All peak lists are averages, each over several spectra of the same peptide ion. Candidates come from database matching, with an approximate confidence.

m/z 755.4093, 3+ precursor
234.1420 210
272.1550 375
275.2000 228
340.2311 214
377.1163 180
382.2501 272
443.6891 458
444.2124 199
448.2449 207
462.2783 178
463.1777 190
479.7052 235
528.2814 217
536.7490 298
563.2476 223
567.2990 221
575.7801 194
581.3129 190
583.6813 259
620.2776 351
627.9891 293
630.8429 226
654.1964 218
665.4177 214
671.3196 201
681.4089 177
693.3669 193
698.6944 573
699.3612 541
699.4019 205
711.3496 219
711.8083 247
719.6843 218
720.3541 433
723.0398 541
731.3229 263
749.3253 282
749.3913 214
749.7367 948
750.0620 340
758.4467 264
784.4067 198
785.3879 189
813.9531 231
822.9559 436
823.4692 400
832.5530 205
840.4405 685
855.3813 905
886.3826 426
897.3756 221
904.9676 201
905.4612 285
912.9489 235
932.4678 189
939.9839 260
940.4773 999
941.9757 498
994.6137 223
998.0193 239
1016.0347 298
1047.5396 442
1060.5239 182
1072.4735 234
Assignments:
234.1420	y(2)
272.1550	b(3)
443.6891	y(8)^2
448.2449	y(4)
462.2783	b(9)^2
536.7490	y(10)^2
563.2476	y(5)
567.2990	b(6)-18
620.2776	y(6)
671.3196	y(13)^2
681.4089	b(14)-17^2
698.6944	y(20)^3
711.3496	y(14)-17^2
731.3229	y(7)-18
749.3253	y(7)
749.3913	precursor-18^3
749.7367	precursor-17^3
750.0620	precursor-17^3 isotope
758.4467	b(15)^2
813.9531	b(16)-18^2
822.9559	b(16)^2
823.4692	b(16)^2 isotope
840.4405	y(16)^2
886.3826	y(8)
904.9676	y(17)^2
905.4612	y(17)^2 isotope
940.4773	y(18)^2
1016.0347	b(20)^2
1047.5396	y(20)^2
1072.4735	y(10)
Top hit: VATIAELKPGVLSVHEGN[Deamidated]DVSK [firm, 99%]
Modified residues: deamidation on N18
Elemental formula: C99H166N26O34

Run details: Biological source: Zea mays. Frag. method: CID.